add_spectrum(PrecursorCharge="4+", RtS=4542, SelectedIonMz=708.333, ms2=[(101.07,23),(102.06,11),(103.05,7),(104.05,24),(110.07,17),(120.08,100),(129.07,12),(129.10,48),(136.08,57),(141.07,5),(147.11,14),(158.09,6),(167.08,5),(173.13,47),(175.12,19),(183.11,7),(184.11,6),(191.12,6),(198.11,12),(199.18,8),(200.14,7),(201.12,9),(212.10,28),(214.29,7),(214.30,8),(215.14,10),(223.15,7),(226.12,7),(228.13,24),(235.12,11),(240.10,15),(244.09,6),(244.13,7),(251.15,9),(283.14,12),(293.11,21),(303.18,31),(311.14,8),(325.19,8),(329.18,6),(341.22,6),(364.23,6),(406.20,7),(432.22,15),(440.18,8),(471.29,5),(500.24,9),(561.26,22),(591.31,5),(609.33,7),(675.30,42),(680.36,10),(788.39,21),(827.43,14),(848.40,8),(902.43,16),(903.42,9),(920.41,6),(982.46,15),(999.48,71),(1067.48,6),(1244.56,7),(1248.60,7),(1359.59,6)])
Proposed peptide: FNKDQ[Deamidated]QSAFYEILNMPNLNEEQR at M+1
Confidence: highly likely, 85%
Elemental formula: C123H185N33O42S
Theoretical neutral mass: 2828.3076 Da
Backbone bonds with an ion: 12 of 22
Protein match: Immunoglobulin G-binding protein A (spa, P38507)
Position in protein: 100-122
Protein's organism: Staphylococcus aureus
Neutral mass: 2829.303 Da (M+1 peak)
Assigned peaks: 101.07: immonium Q | 102.06: immonium E | 104.05: immonium M | 120.08: immonium F | 136.08: immonium Y | 158.09: y1-NH3 | 175.12: y1 | 184.11: int(PN-CO) | 200.14: int(LN-CO) | 212.10: int(PN) | 228.13: int(LN) | 244.09: int(NE) | 244.13: int(KD) | 283.14: int(FY-CO) | 293.11: int(YE) | 303.18: y2 | 311.14: int(FY) | 325.19: int(PNL) | 341.22: int(ILN) | 406.20: int(YEI) | 432.22: y3 | 440.18: int(FYE) | 500.24: y8 2+ | 561.26: y4 | 675.30: y5 | 788.39: y6 | 902.43: y7 | 920.41: b8 | 982.46: y8-NH3 | 999.48: y8 | 1067.48: b9 | 1244.56: y10 | 1359.59: b11

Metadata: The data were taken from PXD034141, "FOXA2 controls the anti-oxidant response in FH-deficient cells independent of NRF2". The sample was obtained from Mus musculus. Proteins were subjected to digestion with trypsin. Peptides were fragmented with HCD and the spectra were recorded on Q Exactive HF.